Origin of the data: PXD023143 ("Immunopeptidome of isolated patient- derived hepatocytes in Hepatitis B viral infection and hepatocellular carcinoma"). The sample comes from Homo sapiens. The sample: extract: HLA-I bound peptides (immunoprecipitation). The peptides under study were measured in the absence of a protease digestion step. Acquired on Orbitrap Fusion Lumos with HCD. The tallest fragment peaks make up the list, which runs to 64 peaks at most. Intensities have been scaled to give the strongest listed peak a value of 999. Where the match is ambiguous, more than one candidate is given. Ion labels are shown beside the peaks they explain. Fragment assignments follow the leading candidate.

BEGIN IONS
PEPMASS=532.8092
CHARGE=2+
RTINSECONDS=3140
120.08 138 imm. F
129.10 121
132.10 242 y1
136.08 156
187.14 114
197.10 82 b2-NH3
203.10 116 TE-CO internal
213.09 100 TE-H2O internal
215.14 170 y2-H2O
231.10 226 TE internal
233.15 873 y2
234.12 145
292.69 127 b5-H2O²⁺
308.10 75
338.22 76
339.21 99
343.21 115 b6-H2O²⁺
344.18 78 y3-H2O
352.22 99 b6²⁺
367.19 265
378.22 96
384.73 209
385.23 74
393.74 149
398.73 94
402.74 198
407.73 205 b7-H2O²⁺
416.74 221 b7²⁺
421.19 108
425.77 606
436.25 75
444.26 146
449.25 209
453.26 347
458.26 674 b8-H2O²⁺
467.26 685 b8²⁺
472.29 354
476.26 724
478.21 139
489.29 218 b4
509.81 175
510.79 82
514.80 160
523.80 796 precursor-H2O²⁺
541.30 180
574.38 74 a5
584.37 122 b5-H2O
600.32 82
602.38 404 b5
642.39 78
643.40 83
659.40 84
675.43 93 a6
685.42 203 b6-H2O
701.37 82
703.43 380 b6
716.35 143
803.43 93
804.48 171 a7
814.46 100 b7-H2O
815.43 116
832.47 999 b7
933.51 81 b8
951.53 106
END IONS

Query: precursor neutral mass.
The value is 1063.604 Da, the product of (m/z − 1.00728) and 2.

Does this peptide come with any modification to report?
No reportable modification.

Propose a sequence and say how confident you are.
GRFKLTETL
How sure: very high

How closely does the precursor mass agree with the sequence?
Expected m/z 532.8086; deviation +1.2 ppm.

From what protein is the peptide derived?
Probable helicase with zinc finger domain (HELZ, P42694), residues 509 to 517.